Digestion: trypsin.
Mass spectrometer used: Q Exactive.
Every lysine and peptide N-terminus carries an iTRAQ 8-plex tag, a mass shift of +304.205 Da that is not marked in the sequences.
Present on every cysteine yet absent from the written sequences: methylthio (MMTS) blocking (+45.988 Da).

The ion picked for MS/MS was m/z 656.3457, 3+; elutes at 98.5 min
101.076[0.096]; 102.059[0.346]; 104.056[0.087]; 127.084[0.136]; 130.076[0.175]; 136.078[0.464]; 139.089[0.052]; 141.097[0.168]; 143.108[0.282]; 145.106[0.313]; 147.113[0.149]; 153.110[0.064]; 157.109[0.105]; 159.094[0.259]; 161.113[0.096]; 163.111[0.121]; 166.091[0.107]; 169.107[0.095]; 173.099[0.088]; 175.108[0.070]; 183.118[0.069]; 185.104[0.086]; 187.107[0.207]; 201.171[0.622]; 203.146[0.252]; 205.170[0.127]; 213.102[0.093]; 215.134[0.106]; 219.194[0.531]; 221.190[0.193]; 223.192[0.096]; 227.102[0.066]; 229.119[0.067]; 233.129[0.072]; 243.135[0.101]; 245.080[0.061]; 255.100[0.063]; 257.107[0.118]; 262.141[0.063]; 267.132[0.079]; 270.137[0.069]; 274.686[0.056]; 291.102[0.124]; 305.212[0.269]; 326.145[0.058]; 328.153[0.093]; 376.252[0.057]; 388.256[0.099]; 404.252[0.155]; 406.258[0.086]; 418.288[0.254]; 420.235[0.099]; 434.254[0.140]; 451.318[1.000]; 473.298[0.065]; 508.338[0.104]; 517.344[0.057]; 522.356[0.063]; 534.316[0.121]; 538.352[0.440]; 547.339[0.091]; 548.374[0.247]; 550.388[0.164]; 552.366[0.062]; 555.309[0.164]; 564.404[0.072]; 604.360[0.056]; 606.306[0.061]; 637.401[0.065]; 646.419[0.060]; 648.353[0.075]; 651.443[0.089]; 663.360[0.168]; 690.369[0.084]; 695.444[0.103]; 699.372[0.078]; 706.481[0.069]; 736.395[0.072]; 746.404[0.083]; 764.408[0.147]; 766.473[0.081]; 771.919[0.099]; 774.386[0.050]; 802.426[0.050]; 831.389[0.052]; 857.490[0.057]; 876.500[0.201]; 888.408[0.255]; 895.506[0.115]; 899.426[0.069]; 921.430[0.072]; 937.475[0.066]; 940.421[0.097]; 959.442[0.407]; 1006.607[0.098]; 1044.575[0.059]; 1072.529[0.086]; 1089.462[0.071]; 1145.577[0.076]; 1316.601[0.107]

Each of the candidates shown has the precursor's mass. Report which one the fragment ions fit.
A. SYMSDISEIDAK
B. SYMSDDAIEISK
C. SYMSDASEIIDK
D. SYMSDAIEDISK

Choice D, SYMSDAIEDISK.

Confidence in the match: 0.99
Fragment matches:
| m/z | ion |
|---|---|
| 451.318 | y1+ |
| 538.352 | y2+ |
| 651.443 | y3+ |
| 766.473 | y4+ |
| 895.506 | y5+ |
| 555.309 | b2+ |
| 888.408 | b5+ |
| 959.442 | b6+ |
| 1072.529 | b7+ |
| 1316.601 | b9+ |
| 104.056 | immonium M |
| 136.078 | immonium Y |
| 305.212 | cleaved tag |